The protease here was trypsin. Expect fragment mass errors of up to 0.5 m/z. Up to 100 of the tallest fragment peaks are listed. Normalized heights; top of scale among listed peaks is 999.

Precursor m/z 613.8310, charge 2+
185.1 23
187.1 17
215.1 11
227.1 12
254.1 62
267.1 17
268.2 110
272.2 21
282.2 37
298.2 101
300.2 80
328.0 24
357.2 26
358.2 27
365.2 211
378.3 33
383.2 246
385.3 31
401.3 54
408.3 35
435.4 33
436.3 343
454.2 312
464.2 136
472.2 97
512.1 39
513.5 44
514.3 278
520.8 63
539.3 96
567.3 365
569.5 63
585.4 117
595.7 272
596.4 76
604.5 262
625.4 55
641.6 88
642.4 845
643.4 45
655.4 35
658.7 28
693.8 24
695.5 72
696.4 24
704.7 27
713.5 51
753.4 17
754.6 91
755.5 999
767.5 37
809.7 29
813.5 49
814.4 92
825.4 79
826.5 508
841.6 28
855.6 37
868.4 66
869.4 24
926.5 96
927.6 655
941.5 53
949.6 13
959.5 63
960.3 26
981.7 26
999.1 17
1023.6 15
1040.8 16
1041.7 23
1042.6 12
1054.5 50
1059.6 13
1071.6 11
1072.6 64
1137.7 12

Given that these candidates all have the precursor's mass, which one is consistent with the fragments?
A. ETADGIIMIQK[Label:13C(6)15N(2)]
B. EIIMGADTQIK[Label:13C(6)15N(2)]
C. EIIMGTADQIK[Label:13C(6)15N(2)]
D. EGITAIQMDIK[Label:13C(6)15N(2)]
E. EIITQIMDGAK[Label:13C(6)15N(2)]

Answer: D

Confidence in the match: 0.99
Marked peaks:
b2: 187.1
y2: 268.2
a3: 272.2
b3-H2O: 282.2
b3: 300.2
y3-H2O: 365.2
y6^2+: 378.3
b4-H2O or y3: 383.2
b4: 401.3
b5-H2O: 454.2
y8^2+: 464.2
b5: 472.2
y4: 514.3
y9^2+: 520.8
b6-H2O: 567.3
b6: 585.4
y5-NH3: 625.4
y5: 642.4
y5 M+1: 643.4
b7-H2O: 695.5
b7: 713.5
y6: 755.5
y7: 826.5
y8: 927.6
b9-H2O: 941.5
b9: 959.5
b9 M+1: 960.3
b10-H2O: 1054.5
b10: 1072.6